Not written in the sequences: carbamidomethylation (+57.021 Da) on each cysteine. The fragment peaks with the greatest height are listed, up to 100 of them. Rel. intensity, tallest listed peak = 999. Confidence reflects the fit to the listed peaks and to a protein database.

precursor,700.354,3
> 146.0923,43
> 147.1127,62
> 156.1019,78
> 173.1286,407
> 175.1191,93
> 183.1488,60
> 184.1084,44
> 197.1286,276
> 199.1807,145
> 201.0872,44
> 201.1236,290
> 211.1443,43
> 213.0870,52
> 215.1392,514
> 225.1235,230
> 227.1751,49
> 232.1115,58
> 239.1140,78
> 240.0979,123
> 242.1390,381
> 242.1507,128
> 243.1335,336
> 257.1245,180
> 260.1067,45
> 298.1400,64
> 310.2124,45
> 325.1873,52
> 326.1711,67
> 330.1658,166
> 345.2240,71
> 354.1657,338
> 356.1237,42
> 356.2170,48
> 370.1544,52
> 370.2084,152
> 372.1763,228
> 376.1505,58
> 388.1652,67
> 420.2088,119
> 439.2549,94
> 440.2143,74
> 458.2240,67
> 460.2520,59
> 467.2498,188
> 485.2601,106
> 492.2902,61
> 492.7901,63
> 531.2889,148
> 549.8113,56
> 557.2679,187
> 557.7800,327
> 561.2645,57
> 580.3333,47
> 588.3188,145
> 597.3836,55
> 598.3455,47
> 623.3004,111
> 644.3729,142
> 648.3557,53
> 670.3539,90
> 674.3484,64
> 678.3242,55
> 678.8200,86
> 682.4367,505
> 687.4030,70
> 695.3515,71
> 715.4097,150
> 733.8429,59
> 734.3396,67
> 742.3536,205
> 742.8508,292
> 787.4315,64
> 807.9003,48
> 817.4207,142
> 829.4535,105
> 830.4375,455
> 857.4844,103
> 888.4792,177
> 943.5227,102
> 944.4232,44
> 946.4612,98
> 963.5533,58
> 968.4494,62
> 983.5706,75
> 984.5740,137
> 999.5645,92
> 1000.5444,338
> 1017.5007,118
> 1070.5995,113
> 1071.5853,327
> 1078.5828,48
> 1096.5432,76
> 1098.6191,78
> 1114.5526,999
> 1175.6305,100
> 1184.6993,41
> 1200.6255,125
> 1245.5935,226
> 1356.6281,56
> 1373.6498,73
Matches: {"ELELIQQMPAEFLHGTDK": "almost certain"}
Mods: none
Theoretical neutral mass: 2098.0405 Da
Explained intensity: 47%
Protein match: Uncharacterized protein (sll7090, Q6ZEA8)
Residues: 129-146
Residues the ladder does not order: E1-L2, G15-D17
Fragment ions: {"147.1127": "y1+", "420.2088": "y4+", "557.2679": "y5+", "670.3539": "y6+", "817.4207": "y7+", "946.4612": "y8+", "1017.5007": "y9+", "1114.5526": "y10+", "557.7800": "y10++", "1245.5935": "y11+", "623.3004": "y11++", "1373.6498": "y12+", "807.9003": "y14++", "243.1335": "b2+", "372.1763": "b3+", "485.2601": "b4+", "598.3455": "b5+", "1096.5432": "y10-H2O+", "1356.6281": "y12-NH3+", "678.3242": "y12-H2O++", "678.8200": "y12-NH3++", "742.3536": "y13-H2O++", "742.8508": "y13-NH3++", "225.1235": "b2-H2O+", "354.1657": "b3-H2O+", "467.2498": "b4-H2O+", "580.3333": "b5-H2O+", "215.1392": "a2+", "199.1807": "int LI-CO", "201.0872": "int AE", "227.1751": "int LI", "232.1115": "int QM-CO", "242.1507": "int IQ", "257.1245": "int QQ", "260.1067": "int QM", "298.1400": "int PAE", "356.2170": "int LEL", "370.2084": "int IQQ", "388.1652": "int QQM", "695.3515": "int PAEFLH"}

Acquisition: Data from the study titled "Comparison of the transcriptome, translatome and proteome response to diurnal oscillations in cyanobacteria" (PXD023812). The analysed material came from Synechocystis sp. PCC 6803 substr. GT-I. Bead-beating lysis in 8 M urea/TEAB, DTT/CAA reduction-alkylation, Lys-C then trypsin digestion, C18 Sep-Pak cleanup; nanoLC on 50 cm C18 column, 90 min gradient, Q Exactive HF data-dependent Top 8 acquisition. enzyme=trypsin. Tandem mass spectra were obtained on Q Exactive HF by means of HCD fragmentation.